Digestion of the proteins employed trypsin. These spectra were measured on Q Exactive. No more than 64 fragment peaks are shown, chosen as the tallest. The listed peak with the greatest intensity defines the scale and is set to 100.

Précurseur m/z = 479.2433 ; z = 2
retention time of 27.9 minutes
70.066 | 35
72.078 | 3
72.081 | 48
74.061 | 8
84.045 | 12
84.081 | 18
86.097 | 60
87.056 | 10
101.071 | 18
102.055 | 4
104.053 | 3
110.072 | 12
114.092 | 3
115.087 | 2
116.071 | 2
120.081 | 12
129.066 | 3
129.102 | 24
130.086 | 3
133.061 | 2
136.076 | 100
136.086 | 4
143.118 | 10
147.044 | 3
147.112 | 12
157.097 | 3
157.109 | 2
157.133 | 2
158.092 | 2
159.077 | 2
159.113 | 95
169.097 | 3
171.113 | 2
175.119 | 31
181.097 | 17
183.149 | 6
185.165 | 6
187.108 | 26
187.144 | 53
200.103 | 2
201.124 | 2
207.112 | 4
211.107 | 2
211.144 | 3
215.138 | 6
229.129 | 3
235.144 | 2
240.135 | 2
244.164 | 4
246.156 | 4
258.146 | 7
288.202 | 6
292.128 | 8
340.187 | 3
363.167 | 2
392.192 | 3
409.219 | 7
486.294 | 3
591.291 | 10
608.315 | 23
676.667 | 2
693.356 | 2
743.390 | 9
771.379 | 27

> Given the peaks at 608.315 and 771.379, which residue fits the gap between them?
Observed difference: 163.064. Matching residue: tyrosine (Y). Residue mass: 163.063.

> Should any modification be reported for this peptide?
The answer is no.

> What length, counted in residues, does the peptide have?
Residue count: 8.

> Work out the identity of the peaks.
175.119 y1+ +R; 246.156 y2+ +A; 409.219 y3+ +Y; 608.315 y5+ +QA; 771.379 y6+ +Y; 187.108 b2+ +SV; 157.109 y1-H2O+; 158.092 y1-NH3+; 229.129 y2-NH3+; 392.192 y3-NH3+; 591.291 y5-NH3+; 169.097 b2-H2O+; 159.113 a2+; 200.103 int QA; 292.128 int YQ; 363.167 int YQA; 72.081 Imm-V; 84.045 Imm-Q-NH3; 101.071 Imm-Q; 136.076 Imm-Y

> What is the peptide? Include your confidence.
#1 SVYQAYAR - 0.99

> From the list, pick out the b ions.
b2.

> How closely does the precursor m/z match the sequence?
By calculation the m/z is 479.2431, which means an error of +0.5 ppm.

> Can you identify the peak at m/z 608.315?
m/z 608.315 corresponds to y5+, i.e. the last 5 residues (QAYAR), charge 1+.